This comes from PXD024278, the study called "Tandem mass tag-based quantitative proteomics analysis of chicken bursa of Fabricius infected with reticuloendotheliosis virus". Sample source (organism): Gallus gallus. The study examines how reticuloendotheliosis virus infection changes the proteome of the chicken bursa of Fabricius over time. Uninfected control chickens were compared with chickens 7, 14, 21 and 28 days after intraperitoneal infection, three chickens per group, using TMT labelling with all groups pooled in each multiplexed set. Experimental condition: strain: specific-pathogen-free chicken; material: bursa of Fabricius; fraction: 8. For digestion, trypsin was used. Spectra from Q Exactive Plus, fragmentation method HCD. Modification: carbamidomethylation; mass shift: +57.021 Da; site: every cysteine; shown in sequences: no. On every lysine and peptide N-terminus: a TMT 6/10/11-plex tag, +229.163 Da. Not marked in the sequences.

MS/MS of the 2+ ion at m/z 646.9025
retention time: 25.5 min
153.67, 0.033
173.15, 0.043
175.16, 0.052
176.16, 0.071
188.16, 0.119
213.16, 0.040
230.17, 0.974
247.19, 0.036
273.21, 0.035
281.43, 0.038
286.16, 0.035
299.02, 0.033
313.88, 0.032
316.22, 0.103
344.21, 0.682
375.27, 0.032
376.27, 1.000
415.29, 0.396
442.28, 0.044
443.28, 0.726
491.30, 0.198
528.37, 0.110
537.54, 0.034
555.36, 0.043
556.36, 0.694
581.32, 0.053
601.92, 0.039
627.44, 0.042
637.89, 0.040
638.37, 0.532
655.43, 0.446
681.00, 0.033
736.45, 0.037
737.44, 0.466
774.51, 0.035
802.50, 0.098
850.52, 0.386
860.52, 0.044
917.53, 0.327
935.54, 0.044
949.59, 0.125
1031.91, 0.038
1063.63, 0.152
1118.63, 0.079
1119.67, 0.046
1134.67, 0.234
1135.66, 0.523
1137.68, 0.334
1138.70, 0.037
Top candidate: NVIVFDK
Match confidence: almost certain
Could also be: nothing close
Formula: C55[13C]8H103N11[15N]2O15 | Precursor error: -0.1 ppm | Matched intensity: 75% | Bond coverage: 6 of 6 | Protein's organism: Gallus gallus | Neutral mass: 1291.790 Da | Stretches of unproven order: none
Interpreted peaks:
  376.27 y1
  230.17 whole tag
  443.28 b2
  556.36 b3
  344.21 b1
  638.37 y3
  737.44 y4
  655.43 b4
  415.29 a2
  850.52 y5
  917.53 b6
  491.30 y2
  949.59 y6
  528.37 a3
  316.22 a1
  802.50 b5
  627.44 a4
  213.16 internal-VI
  637.89 parent-H2O++